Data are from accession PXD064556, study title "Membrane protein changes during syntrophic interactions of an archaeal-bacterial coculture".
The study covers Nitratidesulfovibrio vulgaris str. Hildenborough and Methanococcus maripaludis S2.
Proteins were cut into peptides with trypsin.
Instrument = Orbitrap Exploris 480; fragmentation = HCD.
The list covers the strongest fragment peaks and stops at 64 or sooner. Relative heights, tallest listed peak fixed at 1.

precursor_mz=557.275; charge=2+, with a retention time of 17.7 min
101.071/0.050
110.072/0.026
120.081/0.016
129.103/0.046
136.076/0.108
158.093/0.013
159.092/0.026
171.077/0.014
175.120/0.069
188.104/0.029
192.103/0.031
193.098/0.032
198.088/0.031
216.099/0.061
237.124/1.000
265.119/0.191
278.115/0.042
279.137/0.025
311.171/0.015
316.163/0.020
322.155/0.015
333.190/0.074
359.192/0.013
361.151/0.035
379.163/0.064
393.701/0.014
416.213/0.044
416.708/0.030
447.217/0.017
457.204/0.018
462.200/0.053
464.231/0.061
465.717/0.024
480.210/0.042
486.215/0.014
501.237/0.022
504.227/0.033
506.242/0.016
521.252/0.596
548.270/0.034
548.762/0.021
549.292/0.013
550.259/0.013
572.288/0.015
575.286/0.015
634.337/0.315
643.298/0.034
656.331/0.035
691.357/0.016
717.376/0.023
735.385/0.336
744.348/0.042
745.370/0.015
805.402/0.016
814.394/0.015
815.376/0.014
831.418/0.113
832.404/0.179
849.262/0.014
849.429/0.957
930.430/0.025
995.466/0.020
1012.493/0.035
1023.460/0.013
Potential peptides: {"TYNTLGMGTR": 0.50, "TYNTIGMGTR": 0.50}
Precursor neutral mass: 1112.535 Da
Peak identities for the leading candidate: 175.12: y1, 333.19: y3, 464.23: y4, 521.25: y5, 634.34: y6, 735.39: y7, 849.43: y8, 1012.49: y9, 265.12: b2, 379.16: b3, 480.21: b4, 158.09: y1-NH3, 316.16: y3-NH3, 504.23: y5-NH3, 717.38: y7-H2O, 359.19: y7-H2O++, 831.42: y8-H2O, 832.40: y8-NH3, 416.21: y8-H2O++, 416.71: y8-NH3++, 995.47: y9-NH3, 361.15: b3-H2O, 462.20: b4-H2O, 575.29: b5-H2O, 237.12: a2, 548.27: prec-H2O++, 548.76: prec-NH3++, 188.10: internal NT-CO, 198.09: internal NT-H2O, 216.10: internal NT, 278.12: internal YN, 136.08: Imm-Y